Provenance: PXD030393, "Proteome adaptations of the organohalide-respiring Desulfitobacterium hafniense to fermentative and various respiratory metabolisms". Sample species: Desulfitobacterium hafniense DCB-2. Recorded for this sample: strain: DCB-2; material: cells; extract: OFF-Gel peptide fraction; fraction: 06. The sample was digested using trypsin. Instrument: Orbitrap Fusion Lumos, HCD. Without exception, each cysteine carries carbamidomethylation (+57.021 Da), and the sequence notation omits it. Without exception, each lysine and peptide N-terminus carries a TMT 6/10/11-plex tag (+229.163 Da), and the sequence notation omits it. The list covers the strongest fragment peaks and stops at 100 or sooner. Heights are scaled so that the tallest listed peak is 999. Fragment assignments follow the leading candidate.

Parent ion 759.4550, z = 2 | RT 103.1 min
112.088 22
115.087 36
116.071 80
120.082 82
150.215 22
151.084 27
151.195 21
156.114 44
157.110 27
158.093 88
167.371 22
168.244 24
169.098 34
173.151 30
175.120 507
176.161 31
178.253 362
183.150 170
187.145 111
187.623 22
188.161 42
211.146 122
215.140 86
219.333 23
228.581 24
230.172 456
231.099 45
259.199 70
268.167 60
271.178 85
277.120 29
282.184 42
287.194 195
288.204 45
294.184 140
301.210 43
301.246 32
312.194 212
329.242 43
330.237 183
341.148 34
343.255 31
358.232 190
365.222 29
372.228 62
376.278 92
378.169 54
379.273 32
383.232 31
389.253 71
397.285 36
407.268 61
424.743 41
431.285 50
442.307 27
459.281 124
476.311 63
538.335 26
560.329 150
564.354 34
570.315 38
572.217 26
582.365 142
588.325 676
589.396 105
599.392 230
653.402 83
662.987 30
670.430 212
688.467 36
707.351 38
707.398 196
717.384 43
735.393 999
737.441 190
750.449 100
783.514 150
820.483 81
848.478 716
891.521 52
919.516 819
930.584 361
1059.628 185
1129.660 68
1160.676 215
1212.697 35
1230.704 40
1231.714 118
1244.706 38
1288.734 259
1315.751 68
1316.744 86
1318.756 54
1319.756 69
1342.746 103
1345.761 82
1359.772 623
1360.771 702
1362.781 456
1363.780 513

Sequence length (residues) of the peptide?
Peptide length = 12 residues.

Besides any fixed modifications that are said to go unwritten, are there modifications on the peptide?
Modifications to report: none.

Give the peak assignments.
- 175.120: y1+ +R
- 288.204: y2+ +L
- 389.253: y3+ +T
- 599.392: y5+ +PL
- 670.430: y6+ +A
- 783.514: y7+ +I
- 930.584: y8+ +F
- 1059.628: y9+ +E
- 1160.676: y10+ +T
- 1231.714: y11+ +A
- 287.194: b1+ +G
- 358.232: b2+ +A
- 459.281: b3+ +T
- 588.325: b4+ +E
- 735.393: b5+ +F
- 848.478: b6+ +I
- 919.516: b7+ +A
- 1129.660: b9+ +PL
- 1230.704: b10+ +T
- 157.110: y1-H2O+
- 158.093: y1-NH3+
- 271.178: y2-NH3+
- 372.228: y3-NH3+
- 582.365: y5-NH3+
- 653.402: y6-NH3+
- 570.315: b4-H2O+
- 717.384: b5-H2O+
- 1212.697: b10-H2O+
- 259.199: a1+
- 330.237: a2+
- 431.285: a3+
- 560.329: a4+
- 707.398: a5+
- 820.483: a6+
- 891.521: a7+
- 750.449: parent-H2O++
- 169.098: internal-AP
- 183.150: internal-PL-CO
- 187.145: internal-LT-CO
- 211.146: internal-PL
- 215.140: internal-LT
- 231.099: internal-TE
- 277.120: internal-EF
- 282.184: internal-IAP
- 294.184: internal-PLT-H2O
- 312.194: internal-PLT
- 378.169: internal-TEF
- 383.232: internal-APLT
- 112.088: R-NH3 immonium
- 120.082: F immonium
- 230.172: whole tag

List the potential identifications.
GATEFIAPLTLR (confident)

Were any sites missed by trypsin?
Zero missed sites.